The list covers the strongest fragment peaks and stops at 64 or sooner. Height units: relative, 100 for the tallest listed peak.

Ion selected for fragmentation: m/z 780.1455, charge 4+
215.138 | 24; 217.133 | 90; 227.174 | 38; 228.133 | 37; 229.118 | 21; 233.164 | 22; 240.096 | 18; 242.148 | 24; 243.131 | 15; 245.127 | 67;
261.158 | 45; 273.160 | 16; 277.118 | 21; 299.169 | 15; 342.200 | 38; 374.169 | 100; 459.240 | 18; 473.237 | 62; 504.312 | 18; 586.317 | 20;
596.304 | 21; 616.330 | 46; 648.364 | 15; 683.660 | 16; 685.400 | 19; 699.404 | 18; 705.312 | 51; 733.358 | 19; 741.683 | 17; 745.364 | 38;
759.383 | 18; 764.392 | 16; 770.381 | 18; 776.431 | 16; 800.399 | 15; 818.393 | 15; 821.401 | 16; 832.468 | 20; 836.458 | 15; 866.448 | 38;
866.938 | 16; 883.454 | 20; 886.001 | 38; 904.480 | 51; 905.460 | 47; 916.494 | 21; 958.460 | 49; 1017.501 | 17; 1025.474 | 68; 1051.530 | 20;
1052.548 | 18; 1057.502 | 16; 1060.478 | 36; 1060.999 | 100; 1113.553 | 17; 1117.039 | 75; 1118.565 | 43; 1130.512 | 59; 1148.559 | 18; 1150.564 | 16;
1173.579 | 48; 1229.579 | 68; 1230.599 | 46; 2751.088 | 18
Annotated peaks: y3 +HFR = 459.240, y4 +H = 596.304, y7 +AQY = 958.460, y9 +GD = 1130.512, y10 +V = 1229.579, y13++ +KAV = 764.392, y15++ +GF = 866.448, y18+++ +SDD = 683.660, y20++ +IA = 1117.039, y21++ +I = 1173.579, EVL internal = 342.200, PFE internal = 374.169, PFEV internal = 473.237, PFEVLI internal = 699.404
Proposed sequence: GQPFEVLIIASDDGFKAVVGDAQYHHFR as its M+1 isotope 90%
Modified residues: none; Molecular formula: C143H210N38O41; Order taken from the database: G1-L7, I9-A10, S11-D13, G14-F15, K16-V18, G20-D21, A22-Y24, H26-R28

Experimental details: Organism of origin: Homo sapiens. Sample details: material: urine; method: MStern blot, Q Exactive, 75 min gradient, DDA. The peptides result from digestion with trypsin. For these spectra the fragmentation method was HCD.